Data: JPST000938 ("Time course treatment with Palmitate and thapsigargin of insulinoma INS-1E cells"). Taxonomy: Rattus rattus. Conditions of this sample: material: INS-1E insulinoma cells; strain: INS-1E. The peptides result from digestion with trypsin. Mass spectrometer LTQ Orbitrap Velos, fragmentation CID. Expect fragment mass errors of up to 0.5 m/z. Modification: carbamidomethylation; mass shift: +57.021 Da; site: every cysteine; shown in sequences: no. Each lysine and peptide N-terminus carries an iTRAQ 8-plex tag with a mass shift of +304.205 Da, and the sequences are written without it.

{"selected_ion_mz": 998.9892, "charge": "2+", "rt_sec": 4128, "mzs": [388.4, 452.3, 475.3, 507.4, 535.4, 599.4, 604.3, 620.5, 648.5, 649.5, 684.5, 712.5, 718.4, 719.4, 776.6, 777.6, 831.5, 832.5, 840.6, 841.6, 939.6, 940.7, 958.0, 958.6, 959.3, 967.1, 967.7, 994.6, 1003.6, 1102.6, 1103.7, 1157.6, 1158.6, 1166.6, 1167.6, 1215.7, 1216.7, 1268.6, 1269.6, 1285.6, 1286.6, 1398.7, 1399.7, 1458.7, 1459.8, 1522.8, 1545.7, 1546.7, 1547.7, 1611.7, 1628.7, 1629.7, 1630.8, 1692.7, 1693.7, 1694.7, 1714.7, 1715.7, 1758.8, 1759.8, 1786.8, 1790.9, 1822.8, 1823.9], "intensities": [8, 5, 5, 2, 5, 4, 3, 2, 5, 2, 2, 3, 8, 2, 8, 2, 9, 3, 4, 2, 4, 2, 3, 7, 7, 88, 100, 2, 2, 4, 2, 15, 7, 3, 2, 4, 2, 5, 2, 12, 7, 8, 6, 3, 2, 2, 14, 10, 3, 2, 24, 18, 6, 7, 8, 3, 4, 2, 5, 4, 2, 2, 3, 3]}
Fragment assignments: 452.3 -> b1 | 475.3 -> y4 | 599.4 -> b2 | 604.3 -> y5 | 684.5 -> a3 | 712.5 -> b3 | 718.4 -> y6 | 719.4 -> y6 13C | 831.5 -> y7 | 832.5 -> y7 13C | 840.6 -> b4 | 841.6 -> b4 13C | 1003.6 -> b5 | 1157.6 -> y9 | 1158.6 -> y9 13C | 1166.6 -> b6 | 1167.6 -> b6 13C | 1268.6 -> y10-NH3 | 1269.6 -> y10-NH3 13C | 1285.6 -> y10 | 1286.6 -> y10 13C | 1398.7 -> y11 | 1399.7 -> y11 13C | 1522.8 -> b9 | 1545.7 -> y12 | 1546.7 -> y12 13C | 1822.8 -> b12 | 1823.9 -> b12 13C
Peptide call: M(+15.99)FLQYYLNEQGDR [0.99]
Elemental formula: C82[13C]7H133N22[15N]O27S; Monoisotopic mass: 1995.9667 Da; Explained intensity: 30%; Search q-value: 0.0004; Observed mass: 1995.964 Da